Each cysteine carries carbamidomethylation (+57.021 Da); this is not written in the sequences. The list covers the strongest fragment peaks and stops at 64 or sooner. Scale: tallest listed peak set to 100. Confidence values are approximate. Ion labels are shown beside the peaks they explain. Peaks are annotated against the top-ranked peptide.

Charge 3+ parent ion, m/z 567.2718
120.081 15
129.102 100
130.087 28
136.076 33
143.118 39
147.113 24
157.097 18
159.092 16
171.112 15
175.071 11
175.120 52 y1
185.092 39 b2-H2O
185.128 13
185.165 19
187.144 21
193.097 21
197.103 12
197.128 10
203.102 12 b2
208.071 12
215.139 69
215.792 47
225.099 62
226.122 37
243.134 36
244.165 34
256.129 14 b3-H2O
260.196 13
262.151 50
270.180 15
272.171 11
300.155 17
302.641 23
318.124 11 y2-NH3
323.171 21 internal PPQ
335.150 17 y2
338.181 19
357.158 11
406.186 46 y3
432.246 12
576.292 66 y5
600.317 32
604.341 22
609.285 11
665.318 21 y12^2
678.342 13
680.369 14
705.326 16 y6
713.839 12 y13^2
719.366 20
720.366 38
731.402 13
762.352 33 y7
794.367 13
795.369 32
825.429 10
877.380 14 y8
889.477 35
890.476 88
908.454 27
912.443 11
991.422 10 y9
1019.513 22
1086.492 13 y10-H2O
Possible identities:
- TTAPPQLNDGEGLACR	99%
Monoisotopic mass: 1698.7995 Da
Matched intensity: 24%
Bond coverage: 11 of 15
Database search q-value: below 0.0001
Apparently also in the isolation window: LEGLDSQLTR, charge 2, m/z 566.30; its peaks: 243.134 -> b2 | 300.155 -> b3 | 604.341 -> y5 | 719.366 -> y6 | 889.477 -> y8

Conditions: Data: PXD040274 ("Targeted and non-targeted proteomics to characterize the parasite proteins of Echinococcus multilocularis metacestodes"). Sample: Echinococcus multilocularis. The sample: material: metacestode vesicle tissue; method: nanoLC C18, Q Exactive, data-dependent label-free. Protease for the digest: trypsin. The data were collected using HCD fragmentation.